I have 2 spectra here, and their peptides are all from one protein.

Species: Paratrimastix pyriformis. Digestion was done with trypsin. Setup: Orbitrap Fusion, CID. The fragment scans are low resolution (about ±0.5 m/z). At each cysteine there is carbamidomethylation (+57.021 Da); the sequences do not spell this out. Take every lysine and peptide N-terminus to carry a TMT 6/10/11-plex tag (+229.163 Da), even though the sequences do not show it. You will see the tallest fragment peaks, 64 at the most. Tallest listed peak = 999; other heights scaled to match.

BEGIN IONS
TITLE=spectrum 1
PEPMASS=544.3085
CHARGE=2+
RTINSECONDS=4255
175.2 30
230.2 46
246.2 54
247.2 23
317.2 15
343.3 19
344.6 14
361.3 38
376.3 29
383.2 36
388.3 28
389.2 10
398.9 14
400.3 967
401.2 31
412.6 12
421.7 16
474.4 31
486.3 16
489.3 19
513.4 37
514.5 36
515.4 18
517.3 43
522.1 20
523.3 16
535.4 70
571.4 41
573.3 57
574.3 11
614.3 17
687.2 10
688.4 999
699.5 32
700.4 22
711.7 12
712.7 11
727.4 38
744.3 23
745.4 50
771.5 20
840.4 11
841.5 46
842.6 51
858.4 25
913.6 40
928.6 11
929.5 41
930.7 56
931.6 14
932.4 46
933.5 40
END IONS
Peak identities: 175.2 [y1 +R]; 246.2 [y2 +A]; 400.3 [y4 +GP]; 361.3 [b1 +M]; 474.4 [b2 +L]; 573.3 [b3 +V]; 688.4 [b4 +D]; 745.4 [b5 +G]; 842.6 [b6 +P]; 913.6 [b7 +A]; 383.2 [y4-NH3]; 535.4 [p-H2O++]; 401.2 [y4 M+1]; 574.3 [b3 M+1]
Match: MLVDGPAR - 99%

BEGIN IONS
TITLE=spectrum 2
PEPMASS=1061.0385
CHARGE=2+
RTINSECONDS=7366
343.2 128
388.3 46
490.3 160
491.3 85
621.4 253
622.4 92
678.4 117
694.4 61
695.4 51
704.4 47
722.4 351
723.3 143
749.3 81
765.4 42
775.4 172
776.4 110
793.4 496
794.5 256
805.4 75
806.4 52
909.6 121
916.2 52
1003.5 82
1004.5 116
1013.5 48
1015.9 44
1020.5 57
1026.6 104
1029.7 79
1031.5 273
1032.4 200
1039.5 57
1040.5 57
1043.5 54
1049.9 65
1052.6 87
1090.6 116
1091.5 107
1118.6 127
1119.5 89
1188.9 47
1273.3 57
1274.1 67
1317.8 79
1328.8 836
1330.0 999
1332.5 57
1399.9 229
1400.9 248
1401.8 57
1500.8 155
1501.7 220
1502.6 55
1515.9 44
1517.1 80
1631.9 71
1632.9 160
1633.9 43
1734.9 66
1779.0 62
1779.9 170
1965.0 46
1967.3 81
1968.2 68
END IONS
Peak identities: 388.3 [y4]; 805.4 [y8]; 1031.5 [y10 +PE]; 1118.6 [y11 +S]; 1328.8 [y13 +PL]; 1399.9 [y14 +A]; 1500.8 [y15 +T]; 1631.9 [y16 +M]; 343.2 [b1 +L]; 490.3 [b2 +F]; 621.4 [b3 +M]; 722.4 [b4 +T]; 793.4 [b5 +A]; 1003.5 [b7 +PL]; 1090.6 [b8 +S]; 1013.5 [y10-H2O]; 704.4 [b4-H2O]; 775.4 [b5-H2O]; 694.4 [a4]; 765.4 [a5]; 622.4 [b3 M+1]; 723.3 [b4 M+1]; 776.4 [b5-H2O M+1]; 794.5 [b5 M+1]; 1032.4 [y10 M+1]; 1119.5 [y11 M+1]; 1400.9 [y14 M+1]
Match: LFMTAPLSPECGAEAAAR - 99%

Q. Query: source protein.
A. Nucleolar RNA-associated family protein (PAPYR_12486, A0ABQ8U1U5).

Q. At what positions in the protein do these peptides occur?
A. LFMTAPLSPECGAEAAAR (560-577), MLVDGPAR (669-676).

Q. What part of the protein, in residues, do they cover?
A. 2% of the sequence (26 out of 1499 residues).